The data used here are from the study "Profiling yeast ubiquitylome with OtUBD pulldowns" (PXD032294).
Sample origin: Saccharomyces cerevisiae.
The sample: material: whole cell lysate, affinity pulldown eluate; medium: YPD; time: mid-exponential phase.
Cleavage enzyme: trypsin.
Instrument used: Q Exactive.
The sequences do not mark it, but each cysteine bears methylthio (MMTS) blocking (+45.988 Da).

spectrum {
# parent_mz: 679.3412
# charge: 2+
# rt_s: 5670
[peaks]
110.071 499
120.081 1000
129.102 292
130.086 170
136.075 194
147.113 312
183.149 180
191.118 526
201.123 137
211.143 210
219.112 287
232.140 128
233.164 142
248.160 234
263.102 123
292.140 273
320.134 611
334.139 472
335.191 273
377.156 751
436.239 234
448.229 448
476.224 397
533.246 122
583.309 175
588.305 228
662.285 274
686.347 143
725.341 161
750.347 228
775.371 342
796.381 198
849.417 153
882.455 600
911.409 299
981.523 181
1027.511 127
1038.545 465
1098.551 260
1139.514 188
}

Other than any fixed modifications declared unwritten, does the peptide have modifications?
Yes, the peptide has cyclisation to pyroglutamate on the N-terminus.

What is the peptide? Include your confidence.
(-17.03)-QAHGVGELFTSTK [firm, 99%]

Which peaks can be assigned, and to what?
120.081 = immonium F; 377.156 = b4; 320.134 = b3; 882.455 = y8; 110.071 = immonium H; 1038.545 = y10; 448.229 = a5; 476.224 = b5; 775.371 = b8; 147.113 = y1; 129.102 = y1-H2O; 662.285 = b7; 335.191 = y3; 292.140 = a3; 248.160 = y2; 436.239 = y4; 588.305 = y11^2; 981.523 = y9; 583.309 = y5; 130.086 = y1-NH3; 533.246 = b6

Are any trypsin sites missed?
No missed sites.